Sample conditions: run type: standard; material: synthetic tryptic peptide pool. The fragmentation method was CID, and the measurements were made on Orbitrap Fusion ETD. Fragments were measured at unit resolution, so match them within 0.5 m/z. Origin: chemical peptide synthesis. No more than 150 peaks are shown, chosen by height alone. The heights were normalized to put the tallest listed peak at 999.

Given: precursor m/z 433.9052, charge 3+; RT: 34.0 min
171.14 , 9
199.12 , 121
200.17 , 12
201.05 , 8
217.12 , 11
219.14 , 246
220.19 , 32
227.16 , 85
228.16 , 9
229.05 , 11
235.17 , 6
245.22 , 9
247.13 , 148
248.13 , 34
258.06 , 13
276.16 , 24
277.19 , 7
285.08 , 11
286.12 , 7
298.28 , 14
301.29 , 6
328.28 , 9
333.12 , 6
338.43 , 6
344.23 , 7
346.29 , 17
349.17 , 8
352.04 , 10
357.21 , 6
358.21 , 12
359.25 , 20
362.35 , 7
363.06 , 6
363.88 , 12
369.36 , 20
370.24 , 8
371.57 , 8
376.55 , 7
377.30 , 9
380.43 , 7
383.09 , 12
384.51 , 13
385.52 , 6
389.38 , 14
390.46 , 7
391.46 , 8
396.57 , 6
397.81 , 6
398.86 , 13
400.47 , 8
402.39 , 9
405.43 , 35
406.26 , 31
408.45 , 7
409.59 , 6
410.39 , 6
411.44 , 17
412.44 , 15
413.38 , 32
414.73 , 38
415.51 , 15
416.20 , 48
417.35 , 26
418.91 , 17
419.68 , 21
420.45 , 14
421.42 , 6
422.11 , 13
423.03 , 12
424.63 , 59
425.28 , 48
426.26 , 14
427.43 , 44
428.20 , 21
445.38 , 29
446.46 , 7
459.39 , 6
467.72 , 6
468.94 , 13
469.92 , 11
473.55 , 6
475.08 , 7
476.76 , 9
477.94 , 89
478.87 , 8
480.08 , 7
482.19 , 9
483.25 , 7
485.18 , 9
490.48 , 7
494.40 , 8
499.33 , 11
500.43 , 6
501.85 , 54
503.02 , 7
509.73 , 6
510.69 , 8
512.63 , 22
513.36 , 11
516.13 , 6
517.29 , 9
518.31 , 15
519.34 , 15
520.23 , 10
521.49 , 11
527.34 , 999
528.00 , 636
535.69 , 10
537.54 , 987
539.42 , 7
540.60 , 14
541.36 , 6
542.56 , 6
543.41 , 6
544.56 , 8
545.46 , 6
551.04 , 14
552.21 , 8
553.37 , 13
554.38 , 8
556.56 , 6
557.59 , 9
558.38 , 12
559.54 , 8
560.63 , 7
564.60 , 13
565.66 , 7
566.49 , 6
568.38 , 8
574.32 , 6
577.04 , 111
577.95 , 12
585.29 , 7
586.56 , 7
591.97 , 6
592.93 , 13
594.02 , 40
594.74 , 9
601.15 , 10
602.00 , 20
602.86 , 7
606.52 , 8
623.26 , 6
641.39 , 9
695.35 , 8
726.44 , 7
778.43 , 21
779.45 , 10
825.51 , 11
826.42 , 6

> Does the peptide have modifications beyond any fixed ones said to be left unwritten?
No, none to report.

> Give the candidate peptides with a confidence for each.
FVVEVAHLEEK - 99%

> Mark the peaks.
276.16 = y2 +EK, 413.38 = y7^2, 477.94 = y8^2 +E, 527.34 = y9^2 +V, 577.04 = y10^2 +V, 247.13 = b2 +FV, 219.14 = a2 or y5^3

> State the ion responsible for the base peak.
That's y9^2 at m/z 527.34, in other words the last 9 residues (VEVAHLEEK), charge 2+.

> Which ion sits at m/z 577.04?
That's y10^2 at m/z 577.04, in other words the last 10 residues (VVEVAHLEEK), charge 2+.

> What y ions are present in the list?
y2, y7, y8, y9 and y10.

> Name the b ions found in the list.
b2.